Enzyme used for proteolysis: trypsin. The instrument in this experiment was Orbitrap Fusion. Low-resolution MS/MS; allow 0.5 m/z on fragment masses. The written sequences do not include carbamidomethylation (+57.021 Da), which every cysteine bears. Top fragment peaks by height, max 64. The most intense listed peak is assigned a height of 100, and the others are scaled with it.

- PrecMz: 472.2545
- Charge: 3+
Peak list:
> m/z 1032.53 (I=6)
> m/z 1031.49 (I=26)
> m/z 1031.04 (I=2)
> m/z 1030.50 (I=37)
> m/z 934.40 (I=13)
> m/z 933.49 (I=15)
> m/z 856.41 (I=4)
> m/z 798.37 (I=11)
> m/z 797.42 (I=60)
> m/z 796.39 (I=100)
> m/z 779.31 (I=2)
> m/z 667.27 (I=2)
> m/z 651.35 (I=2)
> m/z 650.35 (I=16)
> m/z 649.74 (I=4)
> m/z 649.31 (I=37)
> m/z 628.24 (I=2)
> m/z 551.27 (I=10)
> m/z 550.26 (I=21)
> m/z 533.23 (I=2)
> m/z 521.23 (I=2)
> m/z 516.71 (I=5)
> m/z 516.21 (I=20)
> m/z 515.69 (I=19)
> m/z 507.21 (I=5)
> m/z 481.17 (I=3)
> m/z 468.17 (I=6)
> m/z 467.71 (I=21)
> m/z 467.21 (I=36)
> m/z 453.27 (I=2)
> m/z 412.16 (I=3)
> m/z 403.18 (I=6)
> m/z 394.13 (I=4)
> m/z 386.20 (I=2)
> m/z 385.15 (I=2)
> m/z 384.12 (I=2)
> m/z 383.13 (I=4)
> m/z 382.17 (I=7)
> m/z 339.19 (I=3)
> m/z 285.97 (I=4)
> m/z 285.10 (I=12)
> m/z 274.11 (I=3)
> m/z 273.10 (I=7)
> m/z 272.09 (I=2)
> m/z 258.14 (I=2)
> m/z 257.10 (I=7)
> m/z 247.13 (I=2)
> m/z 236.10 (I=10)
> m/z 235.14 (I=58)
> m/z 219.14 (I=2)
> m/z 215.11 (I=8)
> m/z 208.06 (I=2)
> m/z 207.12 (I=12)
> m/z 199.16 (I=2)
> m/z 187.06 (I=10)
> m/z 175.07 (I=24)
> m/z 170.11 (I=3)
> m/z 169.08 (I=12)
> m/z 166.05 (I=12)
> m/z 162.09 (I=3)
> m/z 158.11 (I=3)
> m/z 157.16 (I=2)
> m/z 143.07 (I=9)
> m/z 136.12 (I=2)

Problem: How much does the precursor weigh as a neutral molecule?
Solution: Result 1413.742 Da; calc: (m/z − 1.00728) × 3.

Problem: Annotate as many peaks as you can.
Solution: 175.07 -> y_1 +R, 403.18 -> y_3 +LD, 550.26 -> y_4 +F, 649.31 -> y_5 +V, 796.39 -> y_6 +F, 933.49 -> y_7 +H, 467.21 -> y_7++, 1030.50 -> y_8 +P, 516.21 -> y_8++, 215.11 -> b_2 +VD, 157.16 -> y_1-H2O, 158.11 -> y_1-NH3, 273.10 -> y_2-NH3, 533.23 -> y_4-NH3, 187.06 -> a_2, 551.27 -> y_4 13C, 797.42 -> y_6 13C

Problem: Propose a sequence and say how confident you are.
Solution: VDGIPHFVFLDR
How sure: 99%

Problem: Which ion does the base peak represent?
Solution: The annotation at m/z 796.39 is y_6, which stands for the last 6 residues (FVFLDR), charge 1+.

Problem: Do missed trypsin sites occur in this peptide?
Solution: No.

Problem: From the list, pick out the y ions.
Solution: y1, y3, y4, y5, y6, y7 and y8.

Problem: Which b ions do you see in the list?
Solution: b2.